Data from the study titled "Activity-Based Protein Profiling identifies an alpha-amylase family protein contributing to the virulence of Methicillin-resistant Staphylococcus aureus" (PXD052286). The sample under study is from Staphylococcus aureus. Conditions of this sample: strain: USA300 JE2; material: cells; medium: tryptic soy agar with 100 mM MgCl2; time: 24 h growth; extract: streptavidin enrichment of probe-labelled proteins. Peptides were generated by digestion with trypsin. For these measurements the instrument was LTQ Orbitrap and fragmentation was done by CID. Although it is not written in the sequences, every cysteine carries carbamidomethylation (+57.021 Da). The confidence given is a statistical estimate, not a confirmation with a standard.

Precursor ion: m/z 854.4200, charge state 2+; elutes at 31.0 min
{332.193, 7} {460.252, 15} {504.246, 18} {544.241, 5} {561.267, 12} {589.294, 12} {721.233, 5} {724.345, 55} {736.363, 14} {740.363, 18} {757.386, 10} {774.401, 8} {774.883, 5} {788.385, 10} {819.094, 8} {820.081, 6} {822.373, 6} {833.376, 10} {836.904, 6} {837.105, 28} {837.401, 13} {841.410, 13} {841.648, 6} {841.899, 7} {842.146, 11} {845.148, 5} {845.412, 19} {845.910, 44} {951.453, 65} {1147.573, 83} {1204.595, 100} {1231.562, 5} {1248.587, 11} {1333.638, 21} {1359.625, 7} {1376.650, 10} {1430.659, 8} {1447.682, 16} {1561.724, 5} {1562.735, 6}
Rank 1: FLNEGPVTNFEQANK
Est. probability: 99%
Molecular formula: C76H114N20O25
Calculated monoisotopic mass: 1706.8264 Da
Mass error: -0.6 ppm
Bonds covered: 11 of 14
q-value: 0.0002
Measured neutral mass: 1706.825 Da
Termini: one end was not made by the enzyme
Residues the ladder does not order: F1-L2, P6-V7, T8-N9
Assignments: y3 332.19; y4 460.25; b4 504.25; b5-NH3 544.24; b5 561.27; y5 589.29; y13^2 724.35; y6 736.36; b7-NH3 740.36; b7 757.39; y7-NH3 833.38; b8-NH3 841.41; p-H2O^2 845.41; p-NH3^2 845.91; y8 951.45; y10 1147.57; y11 1204.60; b11-NH3 1231.56; b11 1248.59; y12 1333.64; b12-NH3 1359.63; b12 1376.65; b13-NH3 1430.66; b13 1447.68; b14 1561.72; b14 13C 1562.74